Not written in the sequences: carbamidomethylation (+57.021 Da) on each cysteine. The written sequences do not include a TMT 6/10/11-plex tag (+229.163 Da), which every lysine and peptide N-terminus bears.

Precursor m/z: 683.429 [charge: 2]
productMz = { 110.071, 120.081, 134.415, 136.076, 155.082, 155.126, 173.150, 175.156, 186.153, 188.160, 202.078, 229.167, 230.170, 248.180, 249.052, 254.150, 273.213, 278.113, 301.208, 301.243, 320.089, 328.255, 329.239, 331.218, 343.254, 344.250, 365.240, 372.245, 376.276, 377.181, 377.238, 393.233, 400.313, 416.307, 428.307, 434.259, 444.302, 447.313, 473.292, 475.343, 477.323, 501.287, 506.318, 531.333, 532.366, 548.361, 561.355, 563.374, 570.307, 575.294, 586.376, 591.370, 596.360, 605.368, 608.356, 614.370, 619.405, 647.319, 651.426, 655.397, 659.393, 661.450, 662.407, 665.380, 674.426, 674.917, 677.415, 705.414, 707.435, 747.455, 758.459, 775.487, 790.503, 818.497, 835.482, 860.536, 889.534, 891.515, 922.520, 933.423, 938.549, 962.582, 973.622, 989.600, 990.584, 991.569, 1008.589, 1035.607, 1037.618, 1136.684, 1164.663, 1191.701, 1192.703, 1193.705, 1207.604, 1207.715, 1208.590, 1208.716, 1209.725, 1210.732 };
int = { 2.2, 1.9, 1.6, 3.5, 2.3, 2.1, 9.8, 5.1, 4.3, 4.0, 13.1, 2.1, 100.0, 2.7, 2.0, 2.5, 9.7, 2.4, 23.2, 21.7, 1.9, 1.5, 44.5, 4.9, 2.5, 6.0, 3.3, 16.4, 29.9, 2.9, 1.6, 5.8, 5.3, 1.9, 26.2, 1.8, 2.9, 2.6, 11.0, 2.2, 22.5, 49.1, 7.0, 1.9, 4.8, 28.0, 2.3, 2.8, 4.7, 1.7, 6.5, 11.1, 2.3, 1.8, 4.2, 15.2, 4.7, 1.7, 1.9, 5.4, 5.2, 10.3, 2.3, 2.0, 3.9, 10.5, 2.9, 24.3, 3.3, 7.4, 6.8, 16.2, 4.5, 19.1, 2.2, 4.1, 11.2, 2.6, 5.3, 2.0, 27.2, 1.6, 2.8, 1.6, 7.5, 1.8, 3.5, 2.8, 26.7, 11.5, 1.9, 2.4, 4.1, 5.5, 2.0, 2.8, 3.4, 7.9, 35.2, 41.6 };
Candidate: VVYNIATK, probability 99%
PTMs: only the fixed ones; Chemical formula: C58[13C]8H110N12[15N]2O16; Theoretical neutral mass: 1364.8433 Da; Cleavages seen: 7 of 7; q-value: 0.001; Neutral mass: 1364.843 Da; Stretches of unproven order: none
Annotation: tag ion (230.170), b1 (329.239), y1 (376.276), y3 (548.361), y6 (938.549), y7 (1037.618), b2 (428.307), b4 (705.414), y2 (477.323), a1 (301.243), b5 (818.497), y5 (775.487), b6 (889.534), b3 (591.370), prec-NH3²⁺ (674.917), y4 (661.450), b7 (990.584), y5-NH3 (758.459), a2 (400.313), a5 (790.503), prec-H2O²⁺ (674.426), imm. Y (136.076), internal VYN (377.181), a4 (677.415), a3 (563.374), y3-NH3 (531.333), a7 (962.582)

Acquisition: Material from Chryseobacterium sp. P567 was analysed. Sample conditions: strain: WX1; material: cells; time: 24 h; medium: doxycycline degradation medium. enzyme=trypsin. The peptide ions were fragmented by HCD; the mass spectrometer was Orbitrap Exploris 480.